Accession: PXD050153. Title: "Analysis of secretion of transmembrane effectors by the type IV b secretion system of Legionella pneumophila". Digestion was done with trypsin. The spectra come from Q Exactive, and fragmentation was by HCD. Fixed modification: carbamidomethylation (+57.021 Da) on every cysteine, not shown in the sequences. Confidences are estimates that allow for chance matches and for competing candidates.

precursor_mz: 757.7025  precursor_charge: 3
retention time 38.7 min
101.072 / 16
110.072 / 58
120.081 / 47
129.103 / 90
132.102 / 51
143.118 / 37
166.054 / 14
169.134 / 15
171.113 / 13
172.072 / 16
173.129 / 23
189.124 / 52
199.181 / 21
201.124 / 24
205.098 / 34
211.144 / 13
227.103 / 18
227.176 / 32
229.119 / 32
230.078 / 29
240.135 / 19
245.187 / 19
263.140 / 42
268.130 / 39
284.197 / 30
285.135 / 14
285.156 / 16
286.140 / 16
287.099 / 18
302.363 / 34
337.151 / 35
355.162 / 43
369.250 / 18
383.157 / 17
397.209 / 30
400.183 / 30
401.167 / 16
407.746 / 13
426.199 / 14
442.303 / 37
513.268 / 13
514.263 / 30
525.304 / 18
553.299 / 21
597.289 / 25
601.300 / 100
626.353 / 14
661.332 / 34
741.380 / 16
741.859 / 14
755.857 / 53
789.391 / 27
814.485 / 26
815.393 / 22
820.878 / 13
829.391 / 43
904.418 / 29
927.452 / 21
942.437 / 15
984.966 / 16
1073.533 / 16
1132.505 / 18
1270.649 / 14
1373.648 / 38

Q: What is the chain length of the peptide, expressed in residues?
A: The peptide has 19 residues.

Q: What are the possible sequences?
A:
#1 DRELFQDNNLQHFPVDNGL: confident, 99%

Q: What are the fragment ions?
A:
101.072 immonium Q
110.072 immonium H
120.081 immonium F
132.102 y1
171.113 y2-H2O
189.124 y2
285.156 y3-H2O
286.140 y3-NH3
287.099 int(DNG)
400.183 y4-H2O
401.167 y4-NH3
426.199 int(PVDN)
514.263 b4
597.289 y6-NH3
661.332 b5
741.859 y13++
755.857 b12++
789.391 b6
820.878 b13-NH3++
829.391 b13++
904.418 b7
927.452 b15++
984.966 b16++
1132.505 b9
1373.648 b11